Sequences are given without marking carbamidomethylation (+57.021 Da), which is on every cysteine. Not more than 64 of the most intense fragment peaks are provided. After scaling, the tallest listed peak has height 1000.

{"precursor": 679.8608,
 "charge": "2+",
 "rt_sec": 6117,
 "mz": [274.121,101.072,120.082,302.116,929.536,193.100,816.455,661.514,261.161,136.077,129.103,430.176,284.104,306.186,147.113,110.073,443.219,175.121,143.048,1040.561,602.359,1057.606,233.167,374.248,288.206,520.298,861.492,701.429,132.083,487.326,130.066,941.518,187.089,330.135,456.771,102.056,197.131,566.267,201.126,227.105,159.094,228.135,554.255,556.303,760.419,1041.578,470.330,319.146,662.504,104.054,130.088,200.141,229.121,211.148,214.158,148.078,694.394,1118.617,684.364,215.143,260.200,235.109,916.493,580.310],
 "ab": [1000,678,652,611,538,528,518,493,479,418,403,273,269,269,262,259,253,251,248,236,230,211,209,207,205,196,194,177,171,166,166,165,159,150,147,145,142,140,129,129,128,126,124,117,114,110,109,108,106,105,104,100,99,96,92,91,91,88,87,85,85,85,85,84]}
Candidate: DWQIDVDLLNK
Confidence: confident
Modifications: none | Chemical formula: C61H95N15O20 | Monoisotopic mass: 1357.6878 Da | Precursor error: +14.2 ppm | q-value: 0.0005 | Residues the ladder does not order: D1-W2
Assigned peaks:
ion	m/z
Imm-Q	101.072
y1-H2O	129.103
y1-NH3	130.088
y1	147.113
Imm-W	159.094
y2	261.161
a2	274.121
b2-H2O	284.104
b2	302.116
internal DVD	330.135
y3	374.248
b3	430.176
internal IDVD	443.219
y4	487.326
y9-H2O²⁺	520.298
y5	602.359
y6	701.429
y7	816.455
y8	929.536
y9-NH3	1040.561
y9	1057.606

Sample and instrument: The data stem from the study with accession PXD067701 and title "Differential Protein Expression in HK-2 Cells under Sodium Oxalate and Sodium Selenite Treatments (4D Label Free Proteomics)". This one is from Homo sapiens. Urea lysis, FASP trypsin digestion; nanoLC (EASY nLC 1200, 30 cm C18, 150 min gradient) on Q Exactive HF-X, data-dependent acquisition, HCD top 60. The sample: strain: HK-2; material: cells. Proteolytic enzyme: trypsin. Ions fragmented via HCD.